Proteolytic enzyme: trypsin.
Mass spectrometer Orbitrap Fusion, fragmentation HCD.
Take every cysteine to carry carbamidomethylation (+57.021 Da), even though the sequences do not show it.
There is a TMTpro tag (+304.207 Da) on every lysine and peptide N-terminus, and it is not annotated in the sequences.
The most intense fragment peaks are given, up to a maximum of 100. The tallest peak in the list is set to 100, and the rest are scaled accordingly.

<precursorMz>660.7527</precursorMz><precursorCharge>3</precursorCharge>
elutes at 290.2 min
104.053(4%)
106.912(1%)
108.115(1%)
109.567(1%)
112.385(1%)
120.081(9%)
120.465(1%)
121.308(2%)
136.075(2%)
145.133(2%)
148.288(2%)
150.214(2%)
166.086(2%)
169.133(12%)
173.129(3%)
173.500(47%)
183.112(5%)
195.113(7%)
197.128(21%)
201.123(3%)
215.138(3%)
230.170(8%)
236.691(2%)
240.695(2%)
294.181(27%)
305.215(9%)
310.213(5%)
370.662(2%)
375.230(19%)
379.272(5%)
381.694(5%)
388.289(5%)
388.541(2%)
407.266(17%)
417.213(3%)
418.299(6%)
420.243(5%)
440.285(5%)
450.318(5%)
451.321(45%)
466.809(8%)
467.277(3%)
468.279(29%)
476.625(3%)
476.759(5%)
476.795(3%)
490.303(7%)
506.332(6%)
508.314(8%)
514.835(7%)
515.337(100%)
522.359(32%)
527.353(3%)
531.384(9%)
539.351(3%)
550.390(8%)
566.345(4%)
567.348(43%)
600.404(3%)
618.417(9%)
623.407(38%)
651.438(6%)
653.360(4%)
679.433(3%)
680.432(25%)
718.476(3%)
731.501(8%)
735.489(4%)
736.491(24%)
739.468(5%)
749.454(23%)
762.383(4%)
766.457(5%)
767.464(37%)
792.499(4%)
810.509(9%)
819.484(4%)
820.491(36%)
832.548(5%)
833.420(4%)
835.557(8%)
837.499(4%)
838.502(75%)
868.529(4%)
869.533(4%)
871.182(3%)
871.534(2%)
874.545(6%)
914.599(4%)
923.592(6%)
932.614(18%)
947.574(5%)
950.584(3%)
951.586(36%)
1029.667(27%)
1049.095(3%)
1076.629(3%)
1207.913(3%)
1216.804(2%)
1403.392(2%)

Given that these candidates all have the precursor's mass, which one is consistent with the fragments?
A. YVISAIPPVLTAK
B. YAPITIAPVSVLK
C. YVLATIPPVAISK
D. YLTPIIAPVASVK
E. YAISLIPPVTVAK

Answer: A

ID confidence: high, 99%
Identified fragments:
515.337,y7++
838.502,b5+
451.321,y1+
567.348,b2+
623.407,y3+
767.464,b4+
820.491,b5-H2O+
951.586,b6+
522.359,y2+
468.279,b1+
1029.667,y7+
294.181,PPV internal
680.432,b3+
736.491,y4+
749.454,b4-H2O+
197.128,PV internal
932.614,y6+
407.266,IPPV internal
169.133,PV-CO internal
810.509,a5+
305.215,tag ion
466.809,y6++
835.557,y5+
508.314,PPVLT internal
195.113,PP internal
923.592,a6+
506.332,y7-H2O++
310.213,PVL internal
739.468,a4+
440.285,a1+
183.112,IS-H2O internal
914.599,y6-H2O+
539.351,a2+
718.476,y4-H2O+
215.138,LT internal
201.123,IS internal
173.129,IS-CO internal
136.075,immonium Y